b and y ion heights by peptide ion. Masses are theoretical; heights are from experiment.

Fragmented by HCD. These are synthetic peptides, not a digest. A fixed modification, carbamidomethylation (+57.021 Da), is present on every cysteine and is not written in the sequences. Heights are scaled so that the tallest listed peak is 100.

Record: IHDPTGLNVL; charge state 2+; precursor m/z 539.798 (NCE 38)
132.102/27 (y1)
231.170/23 (y2)
251.150/53 (b2)
366.177/99 (b3)
424.717/1 (b8^2)
463.230/1 (b4)
483.256/41 (y9^2)
564.278/10 (b5)
621.299/100 (b6)
734.383/71 (b7)
848.426/73 (b8)
947.495/3 (b9)

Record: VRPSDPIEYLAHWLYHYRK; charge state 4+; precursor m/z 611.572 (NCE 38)
147.113/7 (y1)
256.177/6 (b2)
326.674/15 (b6^2)
466.277/5 (y3)
555.289/100 (b5)
601.815/18 (y8^2)
603.336/8 (y4)
637.333/10 (y9^2)
652.341/39 (b6)
693.875/8 (y10^2)
765.425/11 (b7)
766.399/22 (y5)
775.407/15 (y11^2)
839.928/17 (y12^2)
879.484/24 (y6)
894.468/10 (b8)
1065.563/29 (y7)
1202.622/9 (y8)
1273.659/5 (y9)

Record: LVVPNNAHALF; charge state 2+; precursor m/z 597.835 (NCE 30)
166.086/3 (y1)
213.160/100 (b2)
279.170/3 (y2)
312.228/11 (b3)
442.225/37 (y8^2)
487.266/7 (y4)
491.759/14 (y9^2)
558.303/2 (y5)
672.346/3 (y6)
786.389/3 (y7)
883.442/61 (y8)
982.510/14 (y9)

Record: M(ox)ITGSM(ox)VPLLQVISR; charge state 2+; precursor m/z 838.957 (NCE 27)
175.119/3 (y1)
261.127/22 (b2)
262.151/10 (y2)
362.174/15 (b3)
375.235/10 (y3)
419.196/3 (b4)
463.295/1 (y8^2)
474.303/11 (y4)
506.228/4 (b5)
602.362/13 (y5)
653.263/7 (b6)
708.898/16 (y13^2)
715.446/7 (y6)
752.332/21 (b7)
828.530/2 (y7)
925.583/100 (y8)
962.469/2 (b9)
1024.651/15 (y9)
1075.553/3 (b10)
1171.687/9 (y10)
1203.611/2 (b11)
1258.719/6 (y11)
1302.680/2 (b12)
1315.740/20 (y12)
1415.764/2 (b13)
1416.788/20 (y13)